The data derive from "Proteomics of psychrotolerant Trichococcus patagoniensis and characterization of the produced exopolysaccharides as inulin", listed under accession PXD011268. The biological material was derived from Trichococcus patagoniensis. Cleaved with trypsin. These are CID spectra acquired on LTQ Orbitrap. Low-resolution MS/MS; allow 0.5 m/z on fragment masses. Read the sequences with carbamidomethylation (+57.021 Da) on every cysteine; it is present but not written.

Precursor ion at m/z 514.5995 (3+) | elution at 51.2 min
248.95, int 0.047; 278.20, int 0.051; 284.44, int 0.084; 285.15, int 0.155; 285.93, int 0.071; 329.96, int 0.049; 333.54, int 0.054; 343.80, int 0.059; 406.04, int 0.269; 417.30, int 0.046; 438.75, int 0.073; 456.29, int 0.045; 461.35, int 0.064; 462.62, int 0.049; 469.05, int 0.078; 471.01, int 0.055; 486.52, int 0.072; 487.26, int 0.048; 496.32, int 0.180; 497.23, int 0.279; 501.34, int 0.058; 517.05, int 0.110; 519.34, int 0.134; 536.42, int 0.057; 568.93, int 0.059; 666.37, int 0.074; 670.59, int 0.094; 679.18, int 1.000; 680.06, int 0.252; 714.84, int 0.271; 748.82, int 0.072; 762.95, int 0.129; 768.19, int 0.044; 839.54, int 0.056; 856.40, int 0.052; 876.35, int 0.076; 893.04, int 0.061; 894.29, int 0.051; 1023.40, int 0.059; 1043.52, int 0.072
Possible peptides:
* LAWKDFDFLGAMK 99%
Calculated monoisotopic mass: 1540.7748 Da
Backbone bonds with an ion: 7 of 12
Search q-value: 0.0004
Taxon: Trichococcus patagoniensis
Observed mass: 1540.777 Da
Peak assignments: 679.18 (y(11)++) | 714.84 (y(12)++) | 406.04 (y(4)) | 519.34 (y(5)) | 670.59 (y(11)-H2O++) | 876.35 (b(7)) | 666.37 (y(6)) | 438.75 (b(7)++) | 1043.52 (y(9)) | 568.93 (b(9)++) | 1023.40 (b(8)) | 501.34 (y(5)-H2O) | 278.20 (y(2))